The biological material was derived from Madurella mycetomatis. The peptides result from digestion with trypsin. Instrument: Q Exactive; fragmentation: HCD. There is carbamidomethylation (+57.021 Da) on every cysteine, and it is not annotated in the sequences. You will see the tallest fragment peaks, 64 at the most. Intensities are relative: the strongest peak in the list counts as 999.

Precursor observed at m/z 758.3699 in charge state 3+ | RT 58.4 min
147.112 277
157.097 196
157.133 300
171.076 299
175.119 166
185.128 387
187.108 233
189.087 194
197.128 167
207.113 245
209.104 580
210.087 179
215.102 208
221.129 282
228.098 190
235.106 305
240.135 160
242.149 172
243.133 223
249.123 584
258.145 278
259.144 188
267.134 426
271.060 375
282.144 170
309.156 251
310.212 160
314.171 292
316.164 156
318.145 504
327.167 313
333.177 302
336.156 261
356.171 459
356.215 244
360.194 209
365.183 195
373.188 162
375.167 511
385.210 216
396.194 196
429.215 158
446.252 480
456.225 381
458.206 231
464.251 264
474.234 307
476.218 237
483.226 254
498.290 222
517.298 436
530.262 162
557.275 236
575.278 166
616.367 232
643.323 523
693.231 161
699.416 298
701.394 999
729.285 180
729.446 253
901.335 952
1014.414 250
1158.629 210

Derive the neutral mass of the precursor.
First m/z − 1.00728, then × 3: 2272.088 Da.

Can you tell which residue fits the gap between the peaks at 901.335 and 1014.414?
The separation is 113.079, consistent with leucine or isoleucine (L/I) at residue mass 113.084.

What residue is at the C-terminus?
The residue is lysine (K).

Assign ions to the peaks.
y1 +K 147.112 | y3 +GE 333.177 | y5 +AI 517.298 | y6 +V 616.367 | y7 +L 729.446 | y11 1158.629 | b2 +AH 209.104 | b3 +F 356.171 | b6 +EED 729.285 | b8 +GD 901.335 | b9 +I 1014.414 | y2-H2O 258.145 | internal AIG 242.149

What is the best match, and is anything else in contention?
AHFEEDGDITSQDVLVAIGEK
Chance of being right: 99%

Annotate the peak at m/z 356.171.
The ion b3 gives the peak at m/z 356.171; it corresponds to the first 3 residues (AHF), charge 1+.

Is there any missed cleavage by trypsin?
Zero.

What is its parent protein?
Uncharacterized protein YwbO (MMYC01_207547, A0A175VUH5), residues 131 to 151.

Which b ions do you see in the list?
b2, b3, b6, b8 and b9.